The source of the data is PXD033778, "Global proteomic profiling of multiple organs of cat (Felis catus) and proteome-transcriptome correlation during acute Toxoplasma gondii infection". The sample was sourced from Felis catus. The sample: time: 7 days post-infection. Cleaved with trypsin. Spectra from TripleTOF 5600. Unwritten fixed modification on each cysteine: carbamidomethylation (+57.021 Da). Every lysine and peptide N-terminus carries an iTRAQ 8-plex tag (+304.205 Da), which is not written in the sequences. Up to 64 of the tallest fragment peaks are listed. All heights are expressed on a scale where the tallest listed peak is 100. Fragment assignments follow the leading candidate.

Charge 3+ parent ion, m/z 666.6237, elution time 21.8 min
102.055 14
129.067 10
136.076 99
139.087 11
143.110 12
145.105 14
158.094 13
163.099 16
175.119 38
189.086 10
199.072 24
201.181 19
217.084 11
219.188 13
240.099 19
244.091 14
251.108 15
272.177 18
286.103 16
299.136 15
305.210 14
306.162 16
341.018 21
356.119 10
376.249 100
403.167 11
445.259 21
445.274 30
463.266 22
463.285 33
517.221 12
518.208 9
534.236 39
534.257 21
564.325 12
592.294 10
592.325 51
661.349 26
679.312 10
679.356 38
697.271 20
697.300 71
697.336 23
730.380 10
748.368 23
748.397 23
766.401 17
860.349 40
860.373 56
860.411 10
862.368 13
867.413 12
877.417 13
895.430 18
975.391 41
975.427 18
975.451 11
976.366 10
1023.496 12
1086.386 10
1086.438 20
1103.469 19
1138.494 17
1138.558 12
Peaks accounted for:
376.249 → b1+
136.076 → imm(Y)
697.300 → y5+
860.373 → y6+
592.325 → b3+
975.391 → y7+
534.236 → y4+
679.356 → b4+
175.119 → y1+
463.285 → b2+
445.274 → b2-H2O+
661.349 → b4-H2O+
199.072 → int. SE-H2O
748.368 → b5-H2O+
1086.438 → y8-NH3+
1103.469 → y8+
895.430 → b6+
766.401 → b5+
1138.494 → b8+
306.162 → y2+
244.091 → int. QD
102.055 → imm(E)
305.210 → cleaved tag
158.094 → y1-NH3+
877.417 → b6-H2O+
517.221 → y4-NH3+
564.325 → a3+
1023.496 → b7+
217.084 → int. SE
189.086 → int. SE-CO
Peptide candidates:
1. ASESSEQDYYNNMR | 0.90
Modifications: only the fixed ones | Chemical formula: C75[13C]7H124N23[15N]O32S | Precursor error: -12.3 ppm | From protein: RRM domain-containing protein (RBM45, A0ABI7ZM93) | Taxon: Felis catus | Observed mass: 1996.849 Da